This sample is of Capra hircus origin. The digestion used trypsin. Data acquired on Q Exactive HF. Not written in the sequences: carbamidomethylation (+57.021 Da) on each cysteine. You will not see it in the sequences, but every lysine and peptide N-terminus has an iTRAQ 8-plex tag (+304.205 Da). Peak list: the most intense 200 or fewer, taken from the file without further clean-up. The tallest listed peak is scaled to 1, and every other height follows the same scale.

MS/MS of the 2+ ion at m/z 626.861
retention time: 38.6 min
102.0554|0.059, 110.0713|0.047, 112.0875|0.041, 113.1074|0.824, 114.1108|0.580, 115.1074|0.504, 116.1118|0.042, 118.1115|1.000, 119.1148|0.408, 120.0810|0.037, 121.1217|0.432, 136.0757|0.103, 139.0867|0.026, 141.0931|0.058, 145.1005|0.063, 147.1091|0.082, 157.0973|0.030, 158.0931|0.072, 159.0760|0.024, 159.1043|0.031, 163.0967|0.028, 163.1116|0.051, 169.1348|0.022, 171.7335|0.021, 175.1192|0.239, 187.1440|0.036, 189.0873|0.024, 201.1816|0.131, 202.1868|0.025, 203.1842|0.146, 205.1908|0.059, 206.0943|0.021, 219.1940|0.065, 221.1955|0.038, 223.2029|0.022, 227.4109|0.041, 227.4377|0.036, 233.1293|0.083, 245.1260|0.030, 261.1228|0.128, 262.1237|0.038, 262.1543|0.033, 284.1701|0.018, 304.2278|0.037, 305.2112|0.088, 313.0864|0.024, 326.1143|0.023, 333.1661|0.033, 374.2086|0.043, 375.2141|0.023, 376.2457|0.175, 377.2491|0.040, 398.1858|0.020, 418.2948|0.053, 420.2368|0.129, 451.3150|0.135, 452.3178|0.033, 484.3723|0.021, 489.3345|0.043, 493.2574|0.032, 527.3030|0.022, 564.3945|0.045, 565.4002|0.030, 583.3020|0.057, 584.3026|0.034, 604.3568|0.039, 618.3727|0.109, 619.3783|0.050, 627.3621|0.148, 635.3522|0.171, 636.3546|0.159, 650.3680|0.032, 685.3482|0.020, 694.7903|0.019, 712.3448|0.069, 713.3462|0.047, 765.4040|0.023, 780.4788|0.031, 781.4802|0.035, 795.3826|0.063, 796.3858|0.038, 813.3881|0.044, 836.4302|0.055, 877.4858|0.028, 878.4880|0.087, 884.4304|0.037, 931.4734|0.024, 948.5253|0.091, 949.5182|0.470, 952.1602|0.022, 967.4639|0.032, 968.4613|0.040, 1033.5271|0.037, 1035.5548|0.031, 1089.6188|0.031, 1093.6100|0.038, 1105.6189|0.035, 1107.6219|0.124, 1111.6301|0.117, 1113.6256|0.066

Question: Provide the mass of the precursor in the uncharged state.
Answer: In daltons, 1251.707, from (m/z − 1.00728) × 2.

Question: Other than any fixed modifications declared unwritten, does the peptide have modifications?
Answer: No modifications to list.

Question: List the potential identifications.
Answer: ALEPYISR (confidence 98%)

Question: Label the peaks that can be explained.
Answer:
imm E	102.0554
imm R-NH3	112.0875
reporter ion	113.1074
reporter ion	114.1108
reporter ion	115.1074
reporter ion	116.1118
reporter ion	118.1115
reporter ion	119.1148
reporter ion	121.1217
imm Y	136.0757
y1-NH3	158.0931
y1	175.1192
y2-NH3	245.1260
y2	262.1543
intact tag	305.2112
internal-PYI	374.2086
internal-PYI isotope	375.2141
b1	376.2457
b1 isotope	377.2491
b2	489.3345
b3	618.3727
b3 isotope	619.3783
y5	635.3522
y7	877.4858
b5	878.4880

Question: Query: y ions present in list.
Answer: y1, y2, y5 and y7.

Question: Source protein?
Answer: Collagen IV NC1 domain-containing protein (A0A8C2QT01), residues 341 to 348.

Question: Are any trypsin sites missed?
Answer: Zero missed sites.